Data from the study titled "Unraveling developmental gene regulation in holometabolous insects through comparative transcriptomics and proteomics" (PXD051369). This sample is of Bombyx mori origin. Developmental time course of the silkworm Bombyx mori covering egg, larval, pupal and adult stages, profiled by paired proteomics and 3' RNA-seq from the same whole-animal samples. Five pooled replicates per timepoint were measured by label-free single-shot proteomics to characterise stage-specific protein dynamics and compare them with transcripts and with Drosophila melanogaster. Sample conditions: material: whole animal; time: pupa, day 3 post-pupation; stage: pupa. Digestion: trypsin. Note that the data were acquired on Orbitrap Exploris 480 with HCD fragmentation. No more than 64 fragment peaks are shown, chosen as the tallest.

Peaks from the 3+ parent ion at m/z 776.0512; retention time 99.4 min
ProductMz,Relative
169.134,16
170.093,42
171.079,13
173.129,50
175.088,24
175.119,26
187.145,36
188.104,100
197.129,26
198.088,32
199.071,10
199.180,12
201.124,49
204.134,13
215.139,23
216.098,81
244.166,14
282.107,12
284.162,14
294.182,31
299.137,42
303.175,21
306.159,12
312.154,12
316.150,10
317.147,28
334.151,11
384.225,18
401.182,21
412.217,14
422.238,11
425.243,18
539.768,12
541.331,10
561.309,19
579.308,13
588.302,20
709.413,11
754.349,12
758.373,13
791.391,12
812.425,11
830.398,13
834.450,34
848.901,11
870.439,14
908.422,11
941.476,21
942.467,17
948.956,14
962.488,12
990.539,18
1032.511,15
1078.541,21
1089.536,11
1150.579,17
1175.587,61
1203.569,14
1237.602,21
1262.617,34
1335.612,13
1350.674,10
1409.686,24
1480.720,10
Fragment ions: 294.182 -> y2 | 422.238 -> y3 | 812.425 -> y6 | 941.476 -> y7 | 1078.541 -> y8 | 539.768 -> y8^2 | 1175.587 -> y9 | 588.302 -> y9^2 | 1262.617 -> y10 | 1409.686 -> y11 | 1480.720 -> y12 | 791.391 -> y13^2 | 848.901 -> y14^2 | 948.956 -> y16^2 | 216.098 -> b2 | 317.147 -> b3 | 198.088 -> b2-H2O | 299.137 -> b3-H2O | 412.217 -> b4-H2O | 188.104 -> a2 | 173.129 -> int. IS-CO | 187.145 -> int. TI-CO | 197.129 -> int. TI-H2O | 201.124 -> int. IS | 215.139 -> int. TI | 316.150 -> int. SLD | 754.349 -> int. PHENYL
Call: [Carbamidomethyl]-SATISLDTAFSPHENYLQFK
ID confidence: moderate
Measured neutral mass: 2325.132 Da